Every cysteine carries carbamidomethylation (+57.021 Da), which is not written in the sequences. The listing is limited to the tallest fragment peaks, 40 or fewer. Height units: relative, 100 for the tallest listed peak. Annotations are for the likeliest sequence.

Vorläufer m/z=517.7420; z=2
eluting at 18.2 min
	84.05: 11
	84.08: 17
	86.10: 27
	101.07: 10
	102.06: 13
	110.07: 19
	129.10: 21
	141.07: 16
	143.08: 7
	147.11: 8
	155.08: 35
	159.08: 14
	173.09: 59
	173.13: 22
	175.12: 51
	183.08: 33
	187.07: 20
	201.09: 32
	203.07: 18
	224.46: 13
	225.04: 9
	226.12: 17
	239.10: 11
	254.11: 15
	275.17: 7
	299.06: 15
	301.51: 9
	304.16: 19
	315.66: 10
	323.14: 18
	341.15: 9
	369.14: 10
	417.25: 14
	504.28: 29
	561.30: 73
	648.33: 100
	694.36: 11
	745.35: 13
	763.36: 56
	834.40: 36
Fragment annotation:
y1 +R: 175.12
y2 +E: 304.16
y3 +L: 417.25
y4 +S: 504.28
y5 +G: 561.30
y6 +S: 648.33
y7 +D: 763.36
y8 +A: 834.40
b2 +EA: 201.09
y6-H2O^2: 315.66
y7-H2O: 745.35
b2-H2O: 183.08
b3-H2O: 254.11
b4-H2O: 369.14
a1: 102.06
a2: 173.09
int(AA): 143.08
int(AD-CO): 159.08
int(AD): 187.07
int(DS): 203.07
imm E-H2O: 84.05
imm L/I: 86.10
Candidate sequences:
* EAADSGSLER (99%)
PTMs: none; Error: +1.8 ppm; Share of listed intensity explained: 71%; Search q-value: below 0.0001; Protein match: Adenosine deaminase (add, A0ABY6IAL5); Protein's organism: Streptomyces peucetius; Measured neutral mass: 1033.469 Da

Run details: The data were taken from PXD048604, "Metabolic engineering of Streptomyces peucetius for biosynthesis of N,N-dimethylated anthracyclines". The sample analysed here came from Streptomyces peucetius subsp. caesius. Protease: trypsin. How were the spectra acquired? On Q Exactive HF, using HCD.